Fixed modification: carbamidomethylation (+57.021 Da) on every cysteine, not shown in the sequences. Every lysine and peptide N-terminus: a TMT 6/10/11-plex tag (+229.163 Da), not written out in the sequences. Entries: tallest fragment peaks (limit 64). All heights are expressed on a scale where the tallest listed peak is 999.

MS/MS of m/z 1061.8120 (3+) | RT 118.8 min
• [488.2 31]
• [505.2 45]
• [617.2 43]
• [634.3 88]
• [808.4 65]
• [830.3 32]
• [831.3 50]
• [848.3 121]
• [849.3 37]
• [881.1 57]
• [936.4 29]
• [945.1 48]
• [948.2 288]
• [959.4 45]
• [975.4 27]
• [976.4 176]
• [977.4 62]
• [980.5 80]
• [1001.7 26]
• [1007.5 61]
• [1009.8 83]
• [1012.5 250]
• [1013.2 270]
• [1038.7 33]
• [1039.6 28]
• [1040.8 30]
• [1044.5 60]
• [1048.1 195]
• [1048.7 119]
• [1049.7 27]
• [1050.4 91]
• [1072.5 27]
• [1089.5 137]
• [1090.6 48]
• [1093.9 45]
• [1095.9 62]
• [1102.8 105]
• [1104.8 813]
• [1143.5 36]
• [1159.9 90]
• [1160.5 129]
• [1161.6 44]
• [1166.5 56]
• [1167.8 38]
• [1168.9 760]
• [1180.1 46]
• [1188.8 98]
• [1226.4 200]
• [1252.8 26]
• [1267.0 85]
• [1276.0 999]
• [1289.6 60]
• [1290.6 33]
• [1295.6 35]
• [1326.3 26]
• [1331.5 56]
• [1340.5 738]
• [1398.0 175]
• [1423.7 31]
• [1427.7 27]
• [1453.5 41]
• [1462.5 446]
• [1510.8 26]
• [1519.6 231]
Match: TSDM[Oxidation]QGDGEEQNKEALQDVEDENQ
Confidence in the match: 0.99
Other possibilities: none found
Modifications: oxidation on M4
Molecular formula: C121[13C]8H205N33[15N]2O56S
Mass error: -1.8 ppm
Intensity explained: 84%
Backbone bonds with an ion: 16 of 23
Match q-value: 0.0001
Specificity: one end was not made by the enzyme
Order taken from the database: T1-D3, M4-Q5, G6-D7, G8-E9, N12-K13, N23-Q24
Peak identities: 505.2 (y(4)), 634.3 (y(5)), 848.3 (y(7)), 976.4 (y(8)), 1089.5 (y(9)), 1160.5 (y(10)), 1289.6 (y(11)), 881.1 (y(13)^2), 945.1 (y(14)^2), 1009.8 (y(15)^2), 1102.8 (y(17)^2), 1188.8 (y(19)^2), 1326.3 (y(21)^2), 808.4 (b(5)), 980.5 (b(7)), 1166.5 (b(9)), 1295.6 (b(10)), 1423.7 (b(11)), 948.2 (b(13)^2), 1012.5 (b(14)^2), 1048.1 (b(15)^2), 1104.8 (b(16)^2), 1168.9 (b(17)^2), 1226.4 (b(18)^2), 1276.0 (b(19)^2), 1340.5 (b(20)^2), 1398.0 (b(21)^2), 1462.5 (b(22)^2), 488.2 (y(4)-17), 830.3 (y(7)-18), 831.3 (y(7)-17), 959.4 (y(8)-17), 1072.5 (y(9)-17), 1143.5 (y(10)-17), 1159.9 (b(17)-18^2 or y(18)^2), 1519.6 (b(23)^2 or b(12)-18), 849.3 (y(7) M+1), 977.4 (y(8) M+1), 1090.6 (y(9) M+1), 1161.6 (y(10) M+1), 1290.6 (y(11) M+1)

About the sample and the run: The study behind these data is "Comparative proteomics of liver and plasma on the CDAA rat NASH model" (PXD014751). Sample origin: Rattus norvegicus. Conditions of this sample: strain: Han Wistar (RjHan:WI); time: 12 weeks on diet; diet: CDAA and CSAA animals mixed in one TMT plex. The enzyme used for digestion was trypsin. Which instrument and fragmentation? Orbitrap Fusion Lumos and CID. Expect fragment mass errors of up to 0.5 m/z.